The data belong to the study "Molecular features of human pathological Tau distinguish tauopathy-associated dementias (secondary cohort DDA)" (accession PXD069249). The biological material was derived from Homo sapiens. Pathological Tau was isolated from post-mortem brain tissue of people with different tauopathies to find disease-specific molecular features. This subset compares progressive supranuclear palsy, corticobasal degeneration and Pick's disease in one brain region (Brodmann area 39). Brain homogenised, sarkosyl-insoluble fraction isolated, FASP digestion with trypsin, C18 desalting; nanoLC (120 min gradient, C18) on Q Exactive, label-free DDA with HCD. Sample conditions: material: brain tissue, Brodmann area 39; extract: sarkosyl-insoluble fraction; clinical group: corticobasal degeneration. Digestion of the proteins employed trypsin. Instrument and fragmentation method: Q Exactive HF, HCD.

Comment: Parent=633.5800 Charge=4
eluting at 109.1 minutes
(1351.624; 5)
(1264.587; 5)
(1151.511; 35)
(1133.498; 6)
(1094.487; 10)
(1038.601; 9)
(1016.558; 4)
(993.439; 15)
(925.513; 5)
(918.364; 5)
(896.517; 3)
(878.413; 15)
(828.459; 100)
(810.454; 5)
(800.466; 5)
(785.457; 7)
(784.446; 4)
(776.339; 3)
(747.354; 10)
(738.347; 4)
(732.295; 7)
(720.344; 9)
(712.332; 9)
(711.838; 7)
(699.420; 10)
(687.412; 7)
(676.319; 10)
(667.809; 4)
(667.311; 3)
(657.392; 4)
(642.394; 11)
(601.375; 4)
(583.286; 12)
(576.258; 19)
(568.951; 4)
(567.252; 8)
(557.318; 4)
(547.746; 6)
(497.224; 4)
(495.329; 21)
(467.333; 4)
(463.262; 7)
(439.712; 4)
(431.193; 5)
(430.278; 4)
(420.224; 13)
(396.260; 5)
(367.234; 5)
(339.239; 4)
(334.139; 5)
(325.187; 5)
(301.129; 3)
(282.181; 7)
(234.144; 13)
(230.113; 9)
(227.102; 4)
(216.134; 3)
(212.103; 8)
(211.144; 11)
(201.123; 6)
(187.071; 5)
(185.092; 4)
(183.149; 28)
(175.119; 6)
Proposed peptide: KGPLVFGEPIAASLGTDGTHYWSK 99%
Formula: C117H175N29O34 | Calculated monoisotopic mass: 2530.2856 Da | Mass error: +2.1 ppm | Order not fixed by the main ion series: K1-L4, G18-T19, S23-K24
Assigned peaks:
234.144,y2 +SK
420.224,y3 +W
583.286,y4 +Y
720.344,y5 +H
878.413,y7 +GT
439.712,y7^2+
993.439,y8 +D
497.224,y8^2+
1094.487,y9 +T
547.746,y9^2+
1151.511,y10 +G
576.258,y10^2+
1264.587,y11 +L
1351.624,y12 +S
676.319,y12^2+
711.838,y13^2+ +A
747.354,y14^2+ +A
396.260,b4
495.329,b5 +V
642.394,b6 +F
699.420,b7 +G
828.459,b8 +E
925.513,b9 +P
463.262,b9^2+
1038.601,b10 +I
216.134,y2-18
431.193,y7-17^2+
1133.498,y10-18
567.252,y10-18^2+
667.311,y12-18^2+
667.809,y12-17^2+
738.347,y14-18^2+
810.454,b8-18
467.333,a5
800.466,a8
183.149,internal-PL-28
187.071,internal-GE
201.123,internal-SL
211.144,internal-PL
212.103,internal-AAS-18
227.102,internal-EP
230.113,internal-AAS
282.181,internal-PIA
301.129,internal-HY
334.139,internal-FGE
367.234,internal-GPLV